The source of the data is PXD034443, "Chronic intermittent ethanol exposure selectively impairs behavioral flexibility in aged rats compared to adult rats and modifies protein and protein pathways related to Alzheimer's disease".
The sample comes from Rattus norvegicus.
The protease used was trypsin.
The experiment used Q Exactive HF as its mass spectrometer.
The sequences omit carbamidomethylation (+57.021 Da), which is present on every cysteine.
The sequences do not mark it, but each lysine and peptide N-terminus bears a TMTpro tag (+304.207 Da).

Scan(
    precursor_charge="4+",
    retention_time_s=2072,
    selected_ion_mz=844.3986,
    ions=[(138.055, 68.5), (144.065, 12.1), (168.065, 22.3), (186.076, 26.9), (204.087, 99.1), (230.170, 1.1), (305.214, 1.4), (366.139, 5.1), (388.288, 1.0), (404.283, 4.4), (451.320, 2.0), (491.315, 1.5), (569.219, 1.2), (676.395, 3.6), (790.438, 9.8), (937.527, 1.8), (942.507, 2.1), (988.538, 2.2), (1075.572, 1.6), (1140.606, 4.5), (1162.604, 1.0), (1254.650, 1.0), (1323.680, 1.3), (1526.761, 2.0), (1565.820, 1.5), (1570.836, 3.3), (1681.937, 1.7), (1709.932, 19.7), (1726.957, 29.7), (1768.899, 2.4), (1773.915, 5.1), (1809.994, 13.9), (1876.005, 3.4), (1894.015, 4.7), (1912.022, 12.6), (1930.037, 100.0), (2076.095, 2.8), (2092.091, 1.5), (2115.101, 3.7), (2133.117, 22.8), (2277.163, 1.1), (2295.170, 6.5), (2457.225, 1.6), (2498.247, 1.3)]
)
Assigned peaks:
ion	m/z
y1+ +K	451.320
y6+	937.527
y10+	1323.680
b1+ +V	404.283
b2+ +S	491.315
b4+ +GQ	676.395
b5+ +N	790.438
b7+ +PT	988.538
b8+ +S	1075.572
b9+ +S	1162.604
HexNAc fragment oxonium	138.055
HexNAc fragment oxonium	144.065
HexNAc-2H2O oxonium	168.065
HexNAc-H2O oxonium	186.076
HexNAc oxonium	204.087
HexHexNAc oxonium	366.139
Y0+	1726.957
Y1+	1930.037
Y1+Fuc+	2076.095
Y2+	2133.117
Y3+	2295.170
Y4+	2457.225
whole tag	305.214
Peptide call: VSGQNPTSSN[Glycan:HexNAc5Hex3Fuc1]K, high
Modified residues: an N-glycan of composition HexNAc5Hex3Fuc1 on N10
Molecular formula: C124[13C]14H230N22[15N]4O69
Share of listed intensity explained: 83%
Cleavages seen: 8 of 10